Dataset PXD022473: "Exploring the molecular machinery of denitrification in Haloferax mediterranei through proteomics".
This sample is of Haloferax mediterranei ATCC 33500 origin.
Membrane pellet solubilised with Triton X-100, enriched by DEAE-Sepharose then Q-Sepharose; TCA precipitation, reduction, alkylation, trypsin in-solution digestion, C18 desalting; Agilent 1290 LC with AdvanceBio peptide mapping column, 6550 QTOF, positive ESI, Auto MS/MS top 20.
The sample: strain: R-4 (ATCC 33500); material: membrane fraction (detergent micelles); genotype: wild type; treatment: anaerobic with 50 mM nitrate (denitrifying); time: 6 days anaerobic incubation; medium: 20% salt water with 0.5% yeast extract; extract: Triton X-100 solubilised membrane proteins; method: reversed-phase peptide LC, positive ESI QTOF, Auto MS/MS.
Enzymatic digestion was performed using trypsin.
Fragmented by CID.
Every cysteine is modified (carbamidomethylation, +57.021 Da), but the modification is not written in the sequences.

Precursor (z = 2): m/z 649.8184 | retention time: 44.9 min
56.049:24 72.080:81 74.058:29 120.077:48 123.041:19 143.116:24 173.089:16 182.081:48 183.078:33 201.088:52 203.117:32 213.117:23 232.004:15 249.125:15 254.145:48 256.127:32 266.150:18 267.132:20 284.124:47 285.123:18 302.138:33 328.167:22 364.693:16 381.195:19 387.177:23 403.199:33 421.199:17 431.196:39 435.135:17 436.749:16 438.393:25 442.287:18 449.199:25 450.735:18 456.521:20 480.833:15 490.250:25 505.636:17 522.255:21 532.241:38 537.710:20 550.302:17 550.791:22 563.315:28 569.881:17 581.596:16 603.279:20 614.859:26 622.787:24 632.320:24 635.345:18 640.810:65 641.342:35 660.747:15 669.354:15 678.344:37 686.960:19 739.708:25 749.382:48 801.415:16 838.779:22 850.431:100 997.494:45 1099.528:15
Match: EATFTADKPGVY (0.99)
Modifications: none | Chemical formula: C59H87N13O20 | Error: +2.5 ppm | Explained intensity: 45% | Bond coverage: 7 of 11 | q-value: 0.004 | Protein: Nitrous-oxide reductase (nosZ, I3R9L6) | Location: 634-645 | Termini: one end was not made by the enzyme | Residues the ladder does not order: E1-A2, K8-V11
Peaks accounted for:
56.049 24 none
72.080 81 imm V
74.058 29 none
120.077 48 none
123.041 19 none
143.116 24 none
173.089 16 a2
182.081 48 y1
183.078 33 b2-18
201.088 52 b2
203.117 32 none
213.117 23 none
232.004 15 none
249.125 15 TF internal
254.145 48 none
256.127 32 none
266.150 18 none
267.132 20 none
284.124 47 b3-18
285.123 18 none
302.138 33 b3
328.167 22 none
364.693 16 none
381.195 19 none
387.177 23 none
403.199 33 none
421.199 17 none
431.196 39 b4-18
435.135 17 none
436.749 16 none
438.393 25 none
442.287 18 none
449.199 25 b4
450.735 18 none
456.521 20 none
480.833 15 none
490.250 25 y9-18^2
505.636 17 none
522.255 21 none
532.241 38 b5-18
537.710 20 none
550.302 17 none
550.791 22 none
563.315 28 y5
569.881 17 none
581.596 16 none
603.279 20 b6-18
614.859 26 none
622.787 24 none
632.320 24 none
635.345 18 none
640.810 65 precursor-18^2
641.342 35 none
660.747 15 none
669.354 15 none
678.344 37 y6
686.960 19 none
739.708 25 none
749.382 48 y7
801.415 16 none
838.779 22 none
850.431 100 y8
997.494 45 y9
1099.528 15 b11-18